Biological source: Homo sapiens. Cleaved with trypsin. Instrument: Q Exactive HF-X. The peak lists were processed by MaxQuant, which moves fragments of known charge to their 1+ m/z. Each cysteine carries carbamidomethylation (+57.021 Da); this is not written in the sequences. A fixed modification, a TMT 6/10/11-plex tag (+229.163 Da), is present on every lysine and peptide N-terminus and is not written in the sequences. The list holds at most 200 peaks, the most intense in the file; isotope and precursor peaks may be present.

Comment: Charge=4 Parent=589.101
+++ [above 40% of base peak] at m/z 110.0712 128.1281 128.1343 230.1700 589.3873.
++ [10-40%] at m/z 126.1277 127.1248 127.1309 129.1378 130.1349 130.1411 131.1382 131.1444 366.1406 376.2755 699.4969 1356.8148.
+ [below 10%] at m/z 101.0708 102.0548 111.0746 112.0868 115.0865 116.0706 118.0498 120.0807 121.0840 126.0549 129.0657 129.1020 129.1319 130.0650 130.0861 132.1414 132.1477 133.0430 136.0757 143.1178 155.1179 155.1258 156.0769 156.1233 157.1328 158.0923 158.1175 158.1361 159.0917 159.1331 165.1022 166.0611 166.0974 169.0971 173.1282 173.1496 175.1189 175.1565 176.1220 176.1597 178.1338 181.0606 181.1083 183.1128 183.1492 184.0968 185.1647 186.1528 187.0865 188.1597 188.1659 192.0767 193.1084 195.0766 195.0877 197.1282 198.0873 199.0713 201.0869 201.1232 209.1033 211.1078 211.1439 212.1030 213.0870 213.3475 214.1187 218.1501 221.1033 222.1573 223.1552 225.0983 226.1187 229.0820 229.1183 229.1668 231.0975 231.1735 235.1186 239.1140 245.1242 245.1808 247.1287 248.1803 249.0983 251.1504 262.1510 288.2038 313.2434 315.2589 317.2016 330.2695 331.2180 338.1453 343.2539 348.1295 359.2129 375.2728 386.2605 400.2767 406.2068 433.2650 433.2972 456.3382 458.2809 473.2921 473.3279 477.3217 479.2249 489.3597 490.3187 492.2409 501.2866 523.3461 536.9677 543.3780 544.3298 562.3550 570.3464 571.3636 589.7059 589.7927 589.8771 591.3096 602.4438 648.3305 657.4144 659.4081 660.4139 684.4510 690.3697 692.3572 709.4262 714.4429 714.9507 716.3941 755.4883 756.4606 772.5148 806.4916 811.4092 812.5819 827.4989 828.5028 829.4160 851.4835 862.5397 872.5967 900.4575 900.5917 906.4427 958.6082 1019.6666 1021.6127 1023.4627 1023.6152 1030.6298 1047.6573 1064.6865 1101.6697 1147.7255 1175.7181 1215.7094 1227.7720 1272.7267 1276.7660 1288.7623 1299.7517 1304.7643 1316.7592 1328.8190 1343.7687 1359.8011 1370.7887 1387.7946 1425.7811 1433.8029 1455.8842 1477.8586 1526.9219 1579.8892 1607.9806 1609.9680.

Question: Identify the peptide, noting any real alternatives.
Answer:
- SSTKPAAGGTAPLPPWK	0.99

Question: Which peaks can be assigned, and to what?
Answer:
| m/z | ion |
|---|---|
| 128.13 | reporter ion |
| 230.17 | whole tag |
| 128.13 | reporter ion |
| 127.12 | reporter ion |
| 376.28 | y_1 |
| 130.14 | reporter ion |
| 126.13 | reporter ion |
| 131.14 | reporter ion |
| 127.13 | reporter ion |
| 129.14 | reporter ion |
| 130.13 | reporter ion |
| 131.14 | reporter ion |
| 756.46 | y_4 |
| 1288.76 | a_10 |
| 659.41 | y_3 |
| 1387.79 | b_11 |
| 562.36 | y_2 |
| 1316.76 | b_10 |
| 129.13 | reporter ion |
| 231.17 | whole tag isotope |
| 159.09 | Imm-W |
| 1215.71 | b_9 |
| 862.54 | b_4 |
| 1030.63 | b_6 |
| 1359.80 | a_11 |
| 317.20 | b_1 |
| 1101.67 | b_7 |
| 660.41 | y_3 isotope |
| 132.15 | reporter ion isotope |
| 132.14 | reporter ion isotope |

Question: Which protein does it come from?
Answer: Zyxin (ZYX, Q15942), residues 185 to 201.

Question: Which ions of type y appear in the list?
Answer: y1, y2, y3 and y4.

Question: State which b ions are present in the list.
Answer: b1, b4, b6, b7, b9, b10 and b11.

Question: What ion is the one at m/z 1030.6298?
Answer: Peak at m/z 1030.6298, assigned b_6: the first 6 residues (SSTKPA), charge 1+.